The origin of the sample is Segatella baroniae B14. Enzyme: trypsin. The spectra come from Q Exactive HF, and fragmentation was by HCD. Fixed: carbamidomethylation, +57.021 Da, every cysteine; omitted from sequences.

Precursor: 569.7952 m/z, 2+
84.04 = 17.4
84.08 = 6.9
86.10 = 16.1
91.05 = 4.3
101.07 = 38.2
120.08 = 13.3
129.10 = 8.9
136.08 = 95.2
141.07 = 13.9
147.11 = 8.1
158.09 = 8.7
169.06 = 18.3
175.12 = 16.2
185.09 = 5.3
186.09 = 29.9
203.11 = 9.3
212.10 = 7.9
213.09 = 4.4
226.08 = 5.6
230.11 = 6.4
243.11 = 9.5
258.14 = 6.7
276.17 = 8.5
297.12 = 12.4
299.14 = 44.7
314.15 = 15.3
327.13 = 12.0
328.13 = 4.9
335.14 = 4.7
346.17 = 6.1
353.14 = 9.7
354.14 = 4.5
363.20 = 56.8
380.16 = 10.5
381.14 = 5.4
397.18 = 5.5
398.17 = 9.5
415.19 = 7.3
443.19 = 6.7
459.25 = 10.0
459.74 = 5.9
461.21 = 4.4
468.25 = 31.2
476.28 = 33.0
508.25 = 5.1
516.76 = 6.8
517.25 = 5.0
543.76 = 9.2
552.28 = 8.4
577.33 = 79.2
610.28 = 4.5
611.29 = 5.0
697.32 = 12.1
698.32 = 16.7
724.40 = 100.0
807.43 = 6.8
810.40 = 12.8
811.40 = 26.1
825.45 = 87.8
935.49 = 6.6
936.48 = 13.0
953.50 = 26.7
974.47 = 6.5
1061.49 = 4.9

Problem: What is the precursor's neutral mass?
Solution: The value is 1137.576 Da, the product of (m/z − 1.00728) and 2.

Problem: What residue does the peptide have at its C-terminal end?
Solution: That is arginine (R).

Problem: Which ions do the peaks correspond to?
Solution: [(84.04, "imm(Q-NH3)"), (86.10, "imm(L/I)"), (101.07, "imm(Q)"), (120.08, "imm(F)"), (158.09, "a2"), (169.06, "b2-NH3"), (175.12, "y1"), (186.09, "b2"), (212.10, "QT-H2O internal"), (230.11, "QT internal"), (243.11, "NQ internal"), (276.17, "y2"), (297.12, "b3-NH3"), (314.15, "b3"), (346.17, "y3-NH3"), (363.20, "y3"), (397.18, "b4-H2O"), (398.17, "b4-NH3"), (415.19, "b4"), (468.25, "y8-H2O^2"), (476.28, "y4"), (577.33, "y5"), (724.40, "y6"), (807.43, "y7-H2O"), (825.45, "y7"), (935.49, "y8-H2O"), (936.48, "y8-NH3"), (953.50, "y8")]

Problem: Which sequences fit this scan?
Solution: ANQTFTISTR [firm]
Likely also present: YYLSGNYEK [z=2] - y1 147.11, b2 327.13, y5 610.28, y6 697.32, b6 698.32, y7 810.40